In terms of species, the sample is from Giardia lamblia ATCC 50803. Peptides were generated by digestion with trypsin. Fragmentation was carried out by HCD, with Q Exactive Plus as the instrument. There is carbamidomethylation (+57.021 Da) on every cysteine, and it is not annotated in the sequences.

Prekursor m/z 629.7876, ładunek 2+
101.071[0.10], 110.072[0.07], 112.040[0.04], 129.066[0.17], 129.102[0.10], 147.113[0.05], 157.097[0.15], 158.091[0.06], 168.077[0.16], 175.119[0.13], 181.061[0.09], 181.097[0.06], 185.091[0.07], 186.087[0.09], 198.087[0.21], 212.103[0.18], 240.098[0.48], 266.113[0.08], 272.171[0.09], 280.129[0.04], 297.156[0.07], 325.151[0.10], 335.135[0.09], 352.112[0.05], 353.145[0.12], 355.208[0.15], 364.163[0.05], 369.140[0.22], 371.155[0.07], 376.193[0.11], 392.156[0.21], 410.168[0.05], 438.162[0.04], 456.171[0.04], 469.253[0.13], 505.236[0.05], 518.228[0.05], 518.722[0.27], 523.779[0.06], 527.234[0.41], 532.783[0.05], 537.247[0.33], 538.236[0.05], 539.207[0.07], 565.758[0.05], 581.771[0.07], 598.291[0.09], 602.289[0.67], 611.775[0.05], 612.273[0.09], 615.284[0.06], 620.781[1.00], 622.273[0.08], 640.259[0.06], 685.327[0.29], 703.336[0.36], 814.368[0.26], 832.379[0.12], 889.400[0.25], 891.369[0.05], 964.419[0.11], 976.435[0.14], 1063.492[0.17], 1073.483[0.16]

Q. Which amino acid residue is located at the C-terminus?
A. Arginine, written R.

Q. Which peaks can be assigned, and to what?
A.
175.119,y1 +R
376.193,y3 +SN
505.236,y4 +E
602.289,y5 +P
703.336,y6 +T
832.379,y7 +E
889.400,y8 +G
976.435,y9 +S
1073.483,y10 +P
537.247,y10(2+)
565.758,y11(2+) +G
186.087,b2 +QG
685.327,y6-H2O
814.368,y7-H2O
168.077,b2-H2O
266.113,b3-NH3
353.145,b4-NH3
410.168,b5-NH3
539.207,b6-NH3
640.259,b7-NH3
101.071,a1
158.091,a2
620.781,p-H2O(2+)
157.097,int PS-CO
185.091,int PS
371.155,int PSGE

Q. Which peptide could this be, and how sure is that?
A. QGPSGETPESNR (prob. 0.99)

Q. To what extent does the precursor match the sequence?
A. Calculated m/z 629.7866 implies an error of +1.7 ppm.

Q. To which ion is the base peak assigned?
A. m/z 620.781 is labelled p-H2O(2+), which refers to the whole peptide after loss of water.

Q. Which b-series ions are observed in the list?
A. b2.